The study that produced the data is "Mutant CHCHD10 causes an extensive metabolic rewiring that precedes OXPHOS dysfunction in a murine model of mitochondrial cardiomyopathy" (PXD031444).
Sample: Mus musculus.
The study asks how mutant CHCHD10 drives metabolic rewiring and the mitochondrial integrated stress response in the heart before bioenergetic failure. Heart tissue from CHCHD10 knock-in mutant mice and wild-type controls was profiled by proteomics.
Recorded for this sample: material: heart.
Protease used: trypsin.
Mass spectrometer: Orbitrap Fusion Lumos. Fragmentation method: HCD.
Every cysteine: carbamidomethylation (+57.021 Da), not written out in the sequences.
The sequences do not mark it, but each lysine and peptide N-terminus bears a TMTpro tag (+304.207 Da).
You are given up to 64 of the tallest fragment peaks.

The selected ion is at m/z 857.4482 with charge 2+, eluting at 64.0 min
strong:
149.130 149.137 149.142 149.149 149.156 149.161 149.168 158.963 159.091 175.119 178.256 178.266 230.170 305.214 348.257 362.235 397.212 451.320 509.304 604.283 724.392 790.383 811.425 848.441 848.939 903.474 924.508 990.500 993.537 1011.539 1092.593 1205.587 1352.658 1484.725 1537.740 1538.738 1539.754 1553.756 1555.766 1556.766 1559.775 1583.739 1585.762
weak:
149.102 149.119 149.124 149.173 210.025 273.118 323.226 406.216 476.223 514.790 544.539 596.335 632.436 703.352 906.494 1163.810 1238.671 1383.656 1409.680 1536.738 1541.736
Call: GFSQSLSVQWDR
Confidence in the match: very strong
PTMs: only the fixed ones | Chemical formula: C70[13C]7H117N19[15N]2O23 | Calculated monoisotopic mass: 1712.8807 Da | Precursor mass error: +0.7 ppm | Bond coverage: 10 of 11 | From protein: Zinc-alpha-2-glycoprotein (Azgp1, Q64726) | Order taken from the database: W10-D11
What each peak is:
Imm-W 159.091
y1+ 175.119
y2-NH3+ 273.118
tag ion 305.214
b1+ 362.235
y3+ 476.223
b2+ 509.304
b3+ 596.335
y4+ 604.283
y5+ 703.352
b4+ 724.392
y6+ 790.383
b5+ 811.425
p-H2O++ 848.441
p-NH3++ 848.939
y7+ 903.474
b6-H2O+ 906.494
b6+ 924.508
y8+ 990.500
b7-H2O+ 993.537
b7+ 1011.539
b8-H2O+ 1092.593
y10+ 1205.587
b9+ 1238.671
y11+ 1352.658